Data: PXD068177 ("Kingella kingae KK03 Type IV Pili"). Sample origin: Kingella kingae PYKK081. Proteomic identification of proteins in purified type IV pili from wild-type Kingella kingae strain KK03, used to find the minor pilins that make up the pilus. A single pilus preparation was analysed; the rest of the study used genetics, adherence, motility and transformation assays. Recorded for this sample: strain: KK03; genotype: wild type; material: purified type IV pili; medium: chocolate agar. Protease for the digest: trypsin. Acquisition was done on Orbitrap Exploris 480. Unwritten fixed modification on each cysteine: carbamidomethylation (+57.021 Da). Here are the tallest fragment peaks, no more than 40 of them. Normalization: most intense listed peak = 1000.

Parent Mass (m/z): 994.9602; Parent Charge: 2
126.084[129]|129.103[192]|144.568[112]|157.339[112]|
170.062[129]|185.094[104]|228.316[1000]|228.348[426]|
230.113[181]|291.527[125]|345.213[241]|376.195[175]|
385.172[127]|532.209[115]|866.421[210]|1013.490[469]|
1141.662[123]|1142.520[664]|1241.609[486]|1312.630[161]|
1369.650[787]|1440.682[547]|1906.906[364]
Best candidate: QTTAM[Oxidation]AGAVEFNNYVNSR
Chance of being right: 0.99
Modified residues: oxidation on M5
Elemental formula: C83H129N25O30S
Calculated monoisotopic mass: 1987.9058 Da
Mass error: +0.0 ppm
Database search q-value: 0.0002
Organism: Kingella kingae
Observed mass: 1987.906 Da
Interpreted peaks:
126.084[129] <unknown>|129.103[192] <unknown>|144.568[112] <unknown>|157.339[112] <unknown>|
170.062[129] <unknown>|185.094[104] <unknown>|228.316[1000] <unknown>|228.348[426] <unknown>|
230.113[181] <b(2)>|291.527[125] <unknown>|345.213[241] <unknown>|376.195[175] <y(3)>|
385.172[127] <b(4)-NH3>|532.209[115] <b(5)-NH3>|866.421[210] <y(7)>|1013.490[469] <y(8)>|
1141.662[123] <unknown>|1142.520[664] <y(9)>|1241.609[486] <y(10)>|1312.630[161] <y(11)>|
1369.650[787] <y(12)>|1440.682[547] <y(13)>|1906.906[364] <unknown>